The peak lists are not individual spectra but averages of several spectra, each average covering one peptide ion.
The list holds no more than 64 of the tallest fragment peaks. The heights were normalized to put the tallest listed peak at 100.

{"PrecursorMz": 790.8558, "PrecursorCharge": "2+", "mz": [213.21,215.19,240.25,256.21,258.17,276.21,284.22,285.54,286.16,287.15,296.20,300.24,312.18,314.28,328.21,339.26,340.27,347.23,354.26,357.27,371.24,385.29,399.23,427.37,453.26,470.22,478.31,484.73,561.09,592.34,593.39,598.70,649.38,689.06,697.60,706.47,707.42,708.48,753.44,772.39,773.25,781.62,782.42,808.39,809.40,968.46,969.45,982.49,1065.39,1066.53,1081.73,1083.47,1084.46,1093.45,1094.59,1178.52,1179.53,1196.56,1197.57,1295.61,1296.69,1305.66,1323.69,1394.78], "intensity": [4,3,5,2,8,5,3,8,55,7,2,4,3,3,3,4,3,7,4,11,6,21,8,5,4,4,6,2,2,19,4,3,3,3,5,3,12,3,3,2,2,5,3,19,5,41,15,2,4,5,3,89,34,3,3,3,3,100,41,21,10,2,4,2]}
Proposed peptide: ADVVLDC[Carbamidomethyl]TDNMATR
Confidence in the match: 99%
Molecular formula: C62H105N19O25S2 | Calculated mass: 1579.6970 Da | Share of listed intensity explained: 79% | Bond coverage: 11 of 13 | Source protein: Sulfur carrier protein ThiS adenylyltransferase (thiF, P30138) | Taxon: Escherichia coli
Labelled peaks:
m/z 1196.56: y10
m/z 1083.47: y9
m/z 286.16: b3
m/z 968.46: y8
m/z 1197.57: y10+i
m/z 1084.46: y9+i
m/z 1295.61: y11
m/z 385.29: b4
m/z 808.39: y7
m/z 592.34: y5
m/z 969.45: y8+i
m/z 707.42: y6
m/z 357.27: a4
m/z 1296.69: y11+i
m/z 347.23: y3
m/z 478.31: y4
m/z 276.21: y2
m/z 1066.53: y9-17
m/z 809.40: y7+i
m/z 593.39: y5+i
m/z 1065.39: y9-18
m/z 1178.52: y10-18
m/z 708.48: y6+i
m/z 773.25: b7
m/z 1394.78: y12
m/z 484.73: y8^2
m/z 1305.66: b12

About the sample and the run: Source organism: Escherichia coli. Fragmentation technique: HCD. Low-resolution MS/MS; allow 0.5 m/z on fragment masses.